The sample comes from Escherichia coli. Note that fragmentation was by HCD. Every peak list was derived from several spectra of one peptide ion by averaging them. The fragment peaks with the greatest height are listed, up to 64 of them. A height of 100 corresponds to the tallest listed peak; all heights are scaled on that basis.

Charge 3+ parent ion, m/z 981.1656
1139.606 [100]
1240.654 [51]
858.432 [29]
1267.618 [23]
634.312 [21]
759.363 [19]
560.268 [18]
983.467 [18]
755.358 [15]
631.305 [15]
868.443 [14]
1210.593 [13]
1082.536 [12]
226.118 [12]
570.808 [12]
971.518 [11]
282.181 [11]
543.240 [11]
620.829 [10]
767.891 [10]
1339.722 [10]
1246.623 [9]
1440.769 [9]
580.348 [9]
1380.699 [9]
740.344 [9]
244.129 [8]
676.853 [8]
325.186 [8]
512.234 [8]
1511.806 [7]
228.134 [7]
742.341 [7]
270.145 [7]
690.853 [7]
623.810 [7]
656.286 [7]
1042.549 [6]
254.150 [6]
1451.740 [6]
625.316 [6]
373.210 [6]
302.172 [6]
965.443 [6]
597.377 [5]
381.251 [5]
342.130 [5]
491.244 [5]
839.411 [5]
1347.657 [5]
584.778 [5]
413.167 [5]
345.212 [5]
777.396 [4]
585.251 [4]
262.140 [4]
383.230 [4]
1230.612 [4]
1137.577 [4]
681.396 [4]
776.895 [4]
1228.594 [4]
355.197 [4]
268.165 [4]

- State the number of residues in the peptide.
  It contains 28 residues.

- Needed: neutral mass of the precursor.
  Multiplying (m/z − 1.00728) by 3 gives a neutral mass of 2940.475 Da.

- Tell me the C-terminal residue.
  Lysine, written K.

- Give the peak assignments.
  262.140 (y2 +DK) | 491.244 (y4 +TQ) | 244.129 (b2 +DK) | 585.251 (b5 +PED) | 656.286 (b6 +A) | 755.358 (b7 +V) | 868.443 (b8 +L) | 983.467 (b9 +D) | 1082.536 (b10 +V) | 1210.593 (b11 +Q) | 1267.618 (b12 +G) | 634.312 (b12^2) | 1380.699 (b13 +I) | 690.853 (b13^2) | 1451.740 (b14 +A) | 776.895 (b15^2 +T) | 226.118 (b2-H2O) | 767.891 (b15-H2O^2) | 270.145 (internal-TPA) | 282.181 (internal-PAI) | 302.172 (internal-TVT) | 342.130 (internal-PED) | 355.197 (internal-KPE) | 373.210 (internal-ATVT) | 381.251 (internal-PAIV) | 383.230 (internal-TPAI) | 413.167 (internal-PEDA) | 512.234 (internal-PEDAV) | 580.348 (internal-PAIVQA) | 625.316 (internal-PEDAVL) | 777.396 (b15^2 13C)

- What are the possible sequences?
  DKPEDAVLDVQGIATVTPAIVQAC[Oxidation]TQDK
Estimated confidence: 99%

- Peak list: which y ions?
  y2 and y4.

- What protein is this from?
  Acid stress chaperone HdeA (hdeA, P0AES9), residues 64 to 91.

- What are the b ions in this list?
  b2, b5, b6, b7, b8, b9, b10, b11, b12, b13, b14 and b15.

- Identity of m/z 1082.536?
  m/z 1082.536 = b10; the first 10 residues (DKPEDAVLDV), charge 1+.